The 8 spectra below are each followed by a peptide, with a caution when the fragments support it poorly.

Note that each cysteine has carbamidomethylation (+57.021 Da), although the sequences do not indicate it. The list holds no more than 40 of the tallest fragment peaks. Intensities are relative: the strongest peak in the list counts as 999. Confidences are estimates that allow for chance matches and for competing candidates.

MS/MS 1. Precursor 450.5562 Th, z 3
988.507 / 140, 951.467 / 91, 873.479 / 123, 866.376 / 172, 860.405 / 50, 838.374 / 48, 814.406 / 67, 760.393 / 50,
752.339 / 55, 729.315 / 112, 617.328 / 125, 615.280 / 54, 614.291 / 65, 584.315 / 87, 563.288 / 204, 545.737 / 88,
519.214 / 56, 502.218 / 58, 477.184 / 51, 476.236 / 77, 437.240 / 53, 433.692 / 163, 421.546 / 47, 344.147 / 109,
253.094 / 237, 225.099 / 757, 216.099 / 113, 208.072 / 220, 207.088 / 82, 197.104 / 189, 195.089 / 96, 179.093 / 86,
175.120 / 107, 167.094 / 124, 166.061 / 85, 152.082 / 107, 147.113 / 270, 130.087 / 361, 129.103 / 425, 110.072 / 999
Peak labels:
imm H 110.07
y(1)-18 129.10
y(1)-17 130.09
y(1) 147.11
a(2) 197.10
b(2)-18 207.09
b(2) 225.10
int(HD) 253.09
b(3)-18 344.15
y(10)^3 421.55
y(7)^2 437.24
b(4) 477.18
b(9)^2 545.74
y(9)^2 563.29
y(6) 760.39
y(7) 873.48
y(8) 988.51
Proposed peptides:
  SHHDIDRDNIK [very strong]
Modifications: none; Chemical formula: C55H88N20O20; Explained intensity: 65%

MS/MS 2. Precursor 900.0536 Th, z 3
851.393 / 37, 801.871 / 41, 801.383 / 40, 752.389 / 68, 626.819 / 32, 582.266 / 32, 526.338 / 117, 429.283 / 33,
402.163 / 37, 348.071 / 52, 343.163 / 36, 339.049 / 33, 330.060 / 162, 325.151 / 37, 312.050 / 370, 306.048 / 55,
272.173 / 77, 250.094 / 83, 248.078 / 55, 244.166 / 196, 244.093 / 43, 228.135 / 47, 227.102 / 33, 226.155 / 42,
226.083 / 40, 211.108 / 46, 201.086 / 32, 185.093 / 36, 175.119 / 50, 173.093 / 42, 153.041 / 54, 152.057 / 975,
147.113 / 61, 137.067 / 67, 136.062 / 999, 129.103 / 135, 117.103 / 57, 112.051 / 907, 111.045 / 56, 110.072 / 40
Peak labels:
y(1)-18 129.10
y(1) 147.11
b(2)-17 211.11
b(2) 228.14
b(3)-18 325.15
b(3) 343.16
y(4) 429.28
y(5) 526.34
Proposed peptides:
  VQDAEATETVSDADDTDS(ph)GNAPPGKK [very weak]
  VQDAEATETVSDADDT(ph)DSGNAPPGKK [very weak]
  VQDAEATETVS(ph)DADDTDSGNAPPGKK [very weak]

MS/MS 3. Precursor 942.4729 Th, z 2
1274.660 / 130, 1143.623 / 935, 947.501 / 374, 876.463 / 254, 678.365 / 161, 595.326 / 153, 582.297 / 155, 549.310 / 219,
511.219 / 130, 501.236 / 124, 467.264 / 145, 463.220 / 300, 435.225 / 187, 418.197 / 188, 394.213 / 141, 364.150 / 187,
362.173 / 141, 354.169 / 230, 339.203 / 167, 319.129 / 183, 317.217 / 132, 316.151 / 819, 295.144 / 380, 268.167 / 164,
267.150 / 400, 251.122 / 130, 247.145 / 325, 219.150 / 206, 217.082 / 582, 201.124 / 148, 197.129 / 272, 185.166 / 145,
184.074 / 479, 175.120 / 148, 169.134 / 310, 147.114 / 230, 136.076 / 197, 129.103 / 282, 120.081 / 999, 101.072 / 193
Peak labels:
imm Q 101.07
imm F 120.08
y(1)-18 129.10
y(1) 147.11
int(PV-28) 169.13
int(PV) 197.13
b(2) 217.08
int(VF-28) 219.15
int(VF) 247.15
int(FF-28) 267.15
int(PVA) 268.17
int(FF) 295.14
b(3) 316.15
y(3) 317.22
int(PVAA) 339.20
int(DVF) 362.17
int(VFF) 394.21
a(4) 435.23
b(4) 463.22
int(PVAAQ) 467.26
y(5) 549.31
int(PVAAQQ) 595.33
y(8) 876.46
y(9) 947.50
y(11) 1143.62
y(12) 1274.66
Proposed peptides:
  TDVFFMPVAAQQTMGIK [very strong]
Modifications: none; Chemical formula: C85H134N20O24S2; Explained intensity: 76%

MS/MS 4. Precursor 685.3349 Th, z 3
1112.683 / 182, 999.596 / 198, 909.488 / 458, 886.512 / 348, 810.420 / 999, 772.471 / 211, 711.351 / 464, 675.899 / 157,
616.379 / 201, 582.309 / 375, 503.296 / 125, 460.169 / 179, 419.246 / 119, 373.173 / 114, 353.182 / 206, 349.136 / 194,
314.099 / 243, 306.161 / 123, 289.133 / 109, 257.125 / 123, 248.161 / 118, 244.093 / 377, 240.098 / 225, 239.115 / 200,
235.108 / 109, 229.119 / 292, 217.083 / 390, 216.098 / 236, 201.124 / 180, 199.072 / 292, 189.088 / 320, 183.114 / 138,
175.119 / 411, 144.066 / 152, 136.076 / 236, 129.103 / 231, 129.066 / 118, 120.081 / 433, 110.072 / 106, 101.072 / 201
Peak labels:
imm Q 101.07
y(1)-18 129.10
imm Y 136.08
a(2) 201.12
b(2) 229.12
y(2) 248.16
Proposed peptides:
  IDVSQVYDSWEQIKDTK [weak]

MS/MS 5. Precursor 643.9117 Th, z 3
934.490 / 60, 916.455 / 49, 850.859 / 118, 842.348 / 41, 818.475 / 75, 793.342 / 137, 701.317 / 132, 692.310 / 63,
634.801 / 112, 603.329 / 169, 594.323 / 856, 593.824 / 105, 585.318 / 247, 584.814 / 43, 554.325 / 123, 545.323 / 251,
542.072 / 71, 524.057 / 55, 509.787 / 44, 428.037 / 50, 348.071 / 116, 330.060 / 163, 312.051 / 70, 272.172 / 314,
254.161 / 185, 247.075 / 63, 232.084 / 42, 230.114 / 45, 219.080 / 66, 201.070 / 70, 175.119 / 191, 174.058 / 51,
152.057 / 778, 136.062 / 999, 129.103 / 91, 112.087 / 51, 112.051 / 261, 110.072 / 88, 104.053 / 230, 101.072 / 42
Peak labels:
imm M 104.05
imm H 110.07
imm R-17 112.09
y(1) 175.12
a(2) 219.08
b(2) 247.08
y(11)-98^2 634.80
y(12)-98^2 692.31
y(6) 701.32
y(14)-98^2 793.34
y(15)-98^2 850.86
Proposed peptides:
  MDSDDNRLS(ph)DSGHNMR [strong]
Modifications: phosphorylation on S9; Chemical formula: C69H113N26O33PS2; Explained intensity: 19%

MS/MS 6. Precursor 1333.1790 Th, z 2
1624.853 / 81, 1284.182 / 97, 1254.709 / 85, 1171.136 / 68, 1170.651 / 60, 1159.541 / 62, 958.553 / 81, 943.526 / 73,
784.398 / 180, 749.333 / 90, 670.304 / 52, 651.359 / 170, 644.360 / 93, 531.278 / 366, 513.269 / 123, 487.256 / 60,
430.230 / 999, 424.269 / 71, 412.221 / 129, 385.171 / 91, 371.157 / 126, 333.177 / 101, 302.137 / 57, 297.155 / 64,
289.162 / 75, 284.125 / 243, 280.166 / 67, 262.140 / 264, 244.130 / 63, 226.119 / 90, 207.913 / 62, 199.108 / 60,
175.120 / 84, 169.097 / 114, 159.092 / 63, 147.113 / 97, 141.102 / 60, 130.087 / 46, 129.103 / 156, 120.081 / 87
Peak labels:
y(1)-18 129.10
y(1)-17 130.09
int(PA-28) 141.10
y(1) 147.11
imm W 159.09
int(PA) 169.10
int(PT) 199.11
int(QP) 226.12
y(2)-18 244.13
y(2) 262.14
int(PAD) 284.13
int(PAQ) 297.16
y(3) 333.18
int(PTGD) 371.16
int(TPAD) 385.17
y(4)-18 412.22
int(PLGR) 424.27
y(4) 430.23
y(5)-18 513.27
y(5) 531.28
y(6) 644.36
b(7)-98 651.36
b(7) 749.33
y(8) 943.53
b(10)-98 958.55
y(22)^2 1170.65
precursor-98^2 1284.18
b(17)-98 1624.85
Proposed peptides:
  TGS(ph)PLGRPPLPAQPTGDWLITPADK [moderate]
  T(ph)GSPLGRPPLPAQPTGDWLITPADK [very weak]

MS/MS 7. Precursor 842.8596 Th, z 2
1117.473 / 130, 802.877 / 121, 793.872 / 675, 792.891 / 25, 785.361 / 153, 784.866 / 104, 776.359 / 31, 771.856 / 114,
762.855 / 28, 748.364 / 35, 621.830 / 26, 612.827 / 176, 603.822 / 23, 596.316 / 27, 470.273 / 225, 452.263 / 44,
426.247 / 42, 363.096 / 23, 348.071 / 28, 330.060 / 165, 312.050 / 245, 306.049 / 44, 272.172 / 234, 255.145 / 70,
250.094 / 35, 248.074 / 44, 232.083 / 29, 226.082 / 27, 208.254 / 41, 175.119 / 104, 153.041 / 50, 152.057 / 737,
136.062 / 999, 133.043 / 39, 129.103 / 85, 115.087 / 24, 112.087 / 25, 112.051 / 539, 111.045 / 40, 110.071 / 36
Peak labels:
imm R-17 112.09
a(1) 133.04
y(1) 175.12
b(2) 248.07
y(2)-17 255.15
y(2) 272.17
b(3) 363.10
y(4)-18 452.26
y(4) 470.27
y(6)-98 596.32
y(12)-98^2 612.83
y(14)^2 762.86
precursor-98^2 793.87
b(11)-98 1117.47
Proposed peptides:
  CSDTSGLNRGS(ph)PTPR [strong]
Modifications: phosphorylation on S11; Chemical formula: C62H106N23O28PS; Explained intensity: 33%

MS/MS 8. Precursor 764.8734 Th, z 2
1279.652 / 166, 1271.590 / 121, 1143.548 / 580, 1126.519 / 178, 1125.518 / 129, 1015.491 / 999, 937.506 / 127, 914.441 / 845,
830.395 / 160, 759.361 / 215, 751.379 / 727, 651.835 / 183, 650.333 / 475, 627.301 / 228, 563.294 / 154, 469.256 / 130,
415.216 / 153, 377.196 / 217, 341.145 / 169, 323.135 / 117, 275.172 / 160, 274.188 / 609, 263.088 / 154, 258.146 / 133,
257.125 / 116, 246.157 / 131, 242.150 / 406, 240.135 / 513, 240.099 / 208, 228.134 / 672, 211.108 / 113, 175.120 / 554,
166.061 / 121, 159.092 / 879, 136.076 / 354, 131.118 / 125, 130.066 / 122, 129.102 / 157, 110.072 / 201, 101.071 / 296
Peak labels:
imm Q 101.07
imm Y 136.08
y(1) 175.12
b(3)-18 240.14
int(LQ) 242.15
y(2) 246.16
int(QQ) 257.13
b(3) 258.15
y(3) 377.20
y(5) 563.29
y(11)-18^2 627.30
y(6) 650.33
y(7) 751.38
y(8) 914.44
y(9) 1015.49
y(10)-17 1126.52
y(10) 1143.55
Proposed peptides:
  GSLQQTYTSSVMAR [very strong]
Modifications: none; Chemical formula: C63H105N19O23S; Explained intensity: 57%

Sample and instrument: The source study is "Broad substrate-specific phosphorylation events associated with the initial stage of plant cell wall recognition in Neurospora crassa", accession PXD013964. The sample originates from Neurospora crassa. Digestion: trypsin. Acquired on Q Exactive.